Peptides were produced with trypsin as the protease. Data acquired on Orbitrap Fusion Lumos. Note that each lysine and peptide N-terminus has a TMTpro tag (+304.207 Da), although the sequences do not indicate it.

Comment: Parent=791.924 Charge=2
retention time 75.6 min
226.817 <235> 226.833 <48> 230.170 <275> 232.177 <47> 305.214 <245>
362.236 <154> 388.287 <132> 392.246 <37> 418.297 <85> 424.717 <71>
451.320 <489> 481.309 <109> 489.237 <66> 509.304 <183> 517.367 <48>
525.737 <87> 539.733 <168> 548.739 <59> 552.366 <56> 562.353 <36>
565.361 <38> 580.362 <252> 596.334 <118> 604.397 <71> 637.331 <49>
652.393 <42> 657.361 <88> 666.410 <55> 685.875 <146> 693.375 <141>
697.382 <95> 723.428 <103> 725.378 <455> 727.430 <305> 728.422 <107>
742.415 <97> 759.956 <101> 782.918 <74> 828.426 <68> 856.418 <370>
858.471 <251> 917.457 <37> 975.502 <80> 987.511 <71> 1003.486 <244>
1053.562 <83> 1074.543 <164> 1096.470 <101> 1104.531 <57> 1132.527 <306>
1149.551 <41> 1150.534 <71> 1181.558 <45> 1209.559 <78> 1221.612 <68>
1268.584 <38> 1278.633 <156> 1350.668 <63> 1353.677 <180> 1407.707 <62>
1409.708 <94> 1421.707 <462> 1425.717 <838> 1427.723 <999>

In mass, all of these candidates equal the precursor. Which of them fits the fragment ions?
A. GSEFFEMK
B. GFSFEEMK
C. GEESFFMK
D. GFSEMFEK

The answer is D.

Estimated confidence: 0.99
Peak annotations: 305.21 is tag ion, 362.24 is b1, 451.32 is y1, 481.31 is a2, 509.30 is b2, 562.35 is y2-H2O, 580.36 is y2, 596.33 is b3, 697.38 is a4, 725.38 is b4, 727.43 is y3, 782.92 is parent-H2O++, 828.43 is a5, 856.42 is b5, 858.47 is y4, 987.51 is y5, 1003.49 is b6, 1074.54 is y6, 1104.53 is a7, 1132.53 is b7, 1221.61 is y7